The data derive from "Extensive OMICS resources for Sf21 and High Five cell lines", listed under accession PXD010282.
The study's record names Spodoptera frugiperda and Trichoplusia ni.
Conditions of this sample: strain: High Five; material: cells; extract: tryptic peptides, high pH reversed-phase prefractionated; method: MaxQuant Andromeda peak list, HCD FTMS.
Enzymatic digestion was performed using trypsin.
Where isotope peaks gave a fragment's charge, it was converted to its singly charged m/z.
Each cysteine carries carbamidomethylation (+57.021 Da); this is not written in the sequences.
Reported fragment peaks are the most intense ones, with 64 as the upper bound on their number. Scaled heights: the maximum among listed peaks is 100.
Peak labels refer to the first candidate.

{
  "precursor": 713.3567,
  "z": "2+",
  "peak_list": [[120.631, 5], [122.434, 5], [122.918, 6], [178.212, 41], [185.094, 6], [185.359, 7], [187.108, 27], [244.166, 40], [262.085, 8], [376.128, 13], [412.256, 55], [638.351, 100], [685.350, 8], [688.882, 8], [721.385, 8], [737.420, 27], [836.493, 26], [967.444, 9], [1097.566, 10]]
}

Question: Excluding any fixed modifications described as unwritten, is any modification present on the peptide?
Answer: Yes (oxidation on M5).

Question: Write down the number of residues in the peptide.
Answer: Length: 13 residues.

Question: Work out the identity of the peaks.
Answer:
187.108 → a(2)
244.166 → y(2)
262.085 → int. NM(ox)
376.128 → int. NNM(ox)
412.256 → y(4)
638.351 → y(6)
737.420 → y(7)
836.493 → y(8)
1097.566 → y(10)

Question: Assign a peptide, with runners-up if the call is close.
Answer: DVNNM(ox)VVPEPAPK
P(correct): 99%
Runners-up: nothing close

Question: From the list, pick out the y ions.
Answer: y2, y4, y6, y7, y8 and y10.

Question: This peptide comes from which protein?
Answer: Alpha-methylacyl-CoA racemase (LOC113493293, A0A7E5VFB5, Trichoplusia ni), residues 314 to 326.

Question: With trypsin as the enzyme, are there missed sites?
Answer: No.

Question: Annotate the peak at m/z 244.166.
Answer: Identity of m/z 244.166: y(2) - the last 2 residues (PK), charge 1+.